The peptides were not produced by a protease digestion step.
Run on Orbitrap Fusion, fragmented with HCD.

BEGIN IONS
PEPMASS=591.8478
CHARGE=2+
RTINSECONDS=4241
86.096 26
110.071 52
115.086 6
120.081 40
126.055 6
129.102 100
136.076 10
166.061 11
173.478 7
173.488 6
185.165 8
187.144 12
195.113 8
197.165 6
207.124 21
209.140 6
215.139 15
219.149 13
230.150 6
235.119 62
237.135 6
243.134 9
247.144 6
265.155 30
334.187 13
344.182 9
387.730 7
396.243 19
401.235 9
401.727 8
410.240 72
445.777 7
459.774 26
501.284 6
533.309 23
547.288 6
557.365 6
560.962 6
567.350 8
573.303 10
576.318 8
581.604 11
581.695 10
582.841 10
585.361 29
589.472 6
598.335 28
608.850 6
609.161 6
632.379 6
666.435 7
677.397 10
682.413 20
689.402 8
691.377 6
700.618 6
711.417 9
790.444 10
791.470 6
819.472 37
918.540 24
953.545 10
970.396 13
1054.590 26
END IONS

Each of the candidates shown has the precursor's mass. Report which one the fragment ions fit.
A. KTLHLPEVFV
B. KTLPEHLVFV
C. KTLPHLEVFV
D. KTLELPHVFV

D = KTLELPHVFV. Matching the b and y ions to the spectrum gives 9 for A, 9 for B, 9 for C and 14 for D.

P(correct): 99%
Peak annotations:
immonium L/I 86.096
immonium H 110.071
immonium F 120.081
internal TL-CO 187.144
internal PH-CO 207.124
internal HV-CO 209.140
internal TL 215.139
b2+ 230.150
internal PH 235.119
internal HV 237.135
internal LE 243.134
y2-H2O+ 247.144
y2+ 265.155
internal PHV 334.187
internal TLE 344.182
b7-H2O++ 401.235
b7-NH3++ 401.727
b7++ 410.240
b8++ 459.774
y4+ 501.284
b9++ 533.309
a5+ 557.365
b5-H2O+ 567.350
p-H2O++ 582.841
b5+ 585.361
y5+ 598.335
b6+ 682.413
y6+ 711.417
b7+ 819.472
b8+ 918.540
y8+ 953.545
y9+ 1054.590